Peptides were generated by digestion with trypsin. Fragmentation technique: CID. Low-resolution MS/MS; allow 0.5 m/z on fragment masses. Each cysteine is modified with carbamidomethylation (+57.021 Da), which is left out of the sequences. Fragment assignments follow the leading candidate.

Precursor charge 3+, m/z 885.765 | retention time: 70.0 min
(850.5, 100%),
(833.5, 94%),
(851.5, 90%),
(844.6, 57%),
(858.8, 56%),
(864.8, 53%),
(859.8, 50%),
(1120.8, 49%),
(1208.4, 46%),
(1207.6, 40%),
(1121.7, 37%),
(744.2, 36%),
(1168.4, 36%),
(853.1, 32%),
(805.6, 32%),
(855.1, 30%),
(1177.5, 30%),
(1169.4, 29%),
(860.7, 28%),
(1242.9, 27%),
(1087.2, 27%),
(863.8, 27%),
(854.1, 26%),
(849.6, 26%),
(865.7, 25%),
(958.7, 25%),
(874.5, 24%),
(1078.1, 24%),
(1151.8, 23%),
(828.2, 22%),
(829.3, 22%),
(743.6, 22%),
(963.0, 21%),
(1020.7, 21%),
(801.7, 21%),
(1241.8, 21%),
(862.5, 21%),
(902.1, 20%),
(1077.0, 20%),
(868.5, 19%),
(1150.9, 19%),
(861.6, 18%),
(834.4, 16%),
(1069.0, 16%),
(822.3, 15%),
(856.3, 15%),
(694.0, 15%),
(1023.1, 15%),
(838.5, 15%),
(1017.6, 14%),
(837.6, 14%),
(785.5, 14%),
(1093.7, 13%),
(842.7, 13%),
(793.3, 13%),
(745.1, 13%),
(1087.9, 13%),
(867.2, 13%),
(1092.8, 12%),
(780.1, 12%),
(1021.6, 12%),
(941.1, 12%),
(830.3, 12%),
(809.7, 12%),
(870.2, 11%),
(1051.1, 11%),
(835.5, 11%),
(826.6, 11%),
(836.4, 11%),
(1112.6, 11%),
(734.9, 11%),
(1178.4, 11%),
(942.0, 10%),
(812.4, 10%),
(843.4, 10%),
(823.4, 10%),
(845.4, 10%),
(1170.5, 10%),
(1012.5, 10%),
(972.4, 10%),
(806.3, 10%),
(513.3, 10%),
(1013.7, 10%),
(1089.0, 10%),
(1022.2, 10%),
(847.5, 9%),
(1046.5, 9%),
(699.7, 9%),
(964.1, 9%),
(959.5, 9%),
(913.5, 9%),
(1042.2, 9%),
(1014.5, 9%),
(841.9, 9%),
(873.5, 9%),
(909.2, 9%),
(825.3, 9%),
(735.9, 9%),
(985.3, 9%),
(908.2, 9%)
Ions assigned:
- y19^2, 1120.8
- b13^2, 744.2
- y10, 1168.4
- y10+i, 1169.4
- y16^2, 963.0
- y17^2, 1020.7
- y21^2, 1241.8
- y18^2, 1077.0
- b18^2, 1046.5
Assignment: TAELSLDQFHDKTPYTIMFGPDK with an M+1 precursor (confidence 90%)
PTMs: none; Chemical formula: C120H180N28O38S; Calculated monoisotopic mass: 2653.2734 Da; Bond coverage: 7 of 22; Neutral mass: 2654.273 Da (M+1 peak); Order not fixed by the main ion series: T1-A2, E3-L4, Q8-T13, P14-M18, F19-K23